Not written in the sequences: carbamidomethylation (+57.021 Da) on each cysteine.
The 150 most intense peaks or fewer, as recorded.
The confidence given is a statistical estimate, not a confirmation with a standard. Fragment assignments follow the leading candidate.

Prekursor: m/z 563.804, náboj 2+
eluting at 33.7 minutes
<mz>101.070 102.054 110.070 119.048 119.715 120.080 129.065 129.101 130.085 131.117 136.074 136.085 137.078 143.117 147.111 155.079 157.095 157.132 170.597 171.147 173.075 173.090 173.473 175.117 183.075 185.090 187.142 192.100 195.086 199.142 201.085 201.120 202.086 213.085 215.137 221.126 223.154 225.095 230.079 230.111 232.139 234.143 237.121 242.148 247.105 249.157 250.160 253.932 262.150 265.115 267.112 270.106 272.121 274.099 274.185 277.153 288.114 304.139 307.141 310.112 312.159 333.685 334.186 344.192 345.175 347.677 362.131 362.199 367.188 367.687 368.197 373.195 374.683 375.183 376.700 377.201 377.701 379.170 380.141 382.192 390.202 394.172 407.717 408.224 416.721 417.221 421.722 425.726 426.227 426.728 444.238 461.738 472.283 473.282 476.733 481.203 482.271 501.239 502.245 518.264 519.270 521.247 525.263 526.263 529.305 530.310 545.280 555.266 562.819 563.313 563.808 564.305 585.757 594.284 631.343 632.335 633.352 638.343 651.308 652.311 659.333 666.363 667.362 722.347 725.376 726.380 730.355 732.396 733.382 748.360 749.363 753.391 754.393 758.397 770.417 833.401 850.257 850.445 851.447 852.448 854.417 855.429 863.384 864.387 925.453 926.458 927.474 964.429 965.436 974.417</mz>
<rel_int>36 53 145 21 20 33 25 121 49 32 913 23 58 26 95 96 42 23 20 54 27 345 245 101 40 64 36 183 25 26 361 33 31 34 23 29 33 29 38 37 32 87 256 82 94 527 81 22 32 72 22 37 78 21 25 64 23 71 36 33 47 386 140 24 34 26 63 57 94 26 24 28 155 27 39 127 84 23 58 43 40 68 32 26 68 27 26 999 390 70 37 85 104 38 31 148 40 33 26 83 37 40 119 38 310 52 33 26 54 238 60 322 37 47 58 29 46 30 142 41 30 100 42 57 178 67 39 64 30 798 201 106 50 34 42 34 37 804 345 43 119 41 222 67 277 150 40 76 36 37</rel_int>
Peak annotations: y(8)(2+) = 425.73, imm. Y = 136.07, y(8) = 850.45, a(2) = 249.16, y(8)(2+) isotope = 426.23, y(6)(2+) = 333.69, y(8) isotope = 851.45, y(5) = 529.31, imm. H = 110.07, y(6)(2+) isotope = 334.19, y(7)(2+) = 377.20, y(7) = 753.39, y(4) = 472.28, y(1) = 175.12, y(6) = 666.36, int. GP = 155.08, y(7)(2+) isotope = 377.70, a(2) isotope = 250.16, y(8)(2+) 2nd isotope = 426.73, y(8)-H2O(2+) = 416.72, int. PS = 185.09, b(2) = 277.15, imm. Y isotope = 137.08, y(5) isotope = 530.31, y(7) isotope = 754.39, y(8) 2nd isotope = 852.45, y(6) isotope = 667.36, int. PS-CO = 157.10, y(9)(2+) = 482.27, y(4) isotope = 473.28, int. LS = 201.12, y(2) = 262.15, int. SH = 225.10, y(8)-H2O(2+) isotope = 417.22, int. HG = 195.09, y(7)-H2O(2+) = 368.20, int. PSHG = 379.17
Suggested sequence: YIPSHGPLSR - very strong
Mods: none | Molecular formula: C51H79N15O14 | Theoretical neutral mass: 1125.5931 Da | Share of listed intensity explained: 44% | Order not shown by the fragments: P7-L8
Another precursor seems to contribute: YTDPGLSSCK/2 at m/z 564.26, with y(1) = 147.11, b(2) = 265.12, y(2) = 307.14, b(3) = 380.14, y(3) = 394.17, y(4) = 481.20, y(5) = 594.28, y(6) = 651.31, y(7) = 748.36, y(8) = 863.38, y(9) = 964.43

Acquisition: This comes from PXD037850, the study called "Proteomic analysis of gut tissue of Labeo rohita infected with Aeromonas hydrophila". This sample is of Labeo rohita origin. Experimental condition: material: intestine tissue; treatment: vehicle (PBS injection); time: 48 hours post infection. Proteolysis: trypsin. Fragmentation: HCD; instrument: Orbitrap Fusion.